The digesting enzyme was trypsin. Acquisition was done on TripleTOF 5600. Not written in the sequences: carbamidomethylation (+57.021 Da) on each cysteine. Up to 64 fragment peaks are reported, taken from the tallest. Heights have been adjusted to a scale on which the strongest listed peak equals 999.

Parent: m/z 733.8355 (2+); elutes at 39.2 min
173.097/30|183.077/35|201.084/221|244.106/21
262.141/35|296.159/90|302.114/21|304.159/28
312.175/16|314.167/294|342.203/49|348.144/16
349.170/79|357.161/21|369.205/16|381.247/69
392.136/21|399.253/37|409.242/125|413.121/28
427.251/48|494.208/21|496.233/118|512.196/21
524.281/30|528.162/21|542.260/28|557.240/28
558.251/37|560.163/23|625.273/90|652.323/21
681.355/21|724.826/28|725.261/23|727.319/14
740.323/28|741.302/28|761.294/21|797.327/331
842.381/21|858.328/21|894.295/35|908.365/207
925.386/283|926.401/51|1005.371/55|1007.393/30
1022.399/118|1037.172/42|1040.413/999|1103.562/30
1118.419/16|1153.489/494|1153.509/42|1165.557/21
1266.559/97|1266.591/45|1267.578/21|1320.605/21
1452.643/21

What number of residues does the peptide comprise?
13 residues in total.

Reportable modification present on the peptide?
The answer is no.

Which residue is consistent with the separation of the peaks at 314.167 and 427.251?
The match is leucine or isoleucine (L/I): gap 113.084, residue mass 113.084.

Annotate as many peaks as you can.
- 262.141: y2
- 349.170: y3
- 496.233: y4
- 625.273: y5
- 740.323: y6
- 797.327: y7
- 925.386: y8
- 1040.413: y9
- 1153.509: y10
- 1266.591: y11
- 201.084: b2
- 314.167: b3
- 427.251: b4
- 842.381: b8
- 908.365: y8-17
- 1022.399: y9-18
- 512.196: y9-17^2
- 1320.605: y12-17
- 183.077: b2-18
- 296.159: b3-18
- 409.242: b4-18
- 524.281: b5-18
- 652.323: b6-18
- 724.826: prec-18^2
- 342.203: internal LID

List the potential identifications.
EALIDQGDEFSDK
Confidence: secure

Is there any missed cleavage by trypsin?
It has none.

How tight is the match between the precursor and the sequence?
The calculated m/z equals 733.8359; accordingly, the error equals -0.6 ppm.

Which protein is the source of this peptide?
Cytochrome P450 2C70 (Cyp2c70, Q91W64), residues 85 to 97.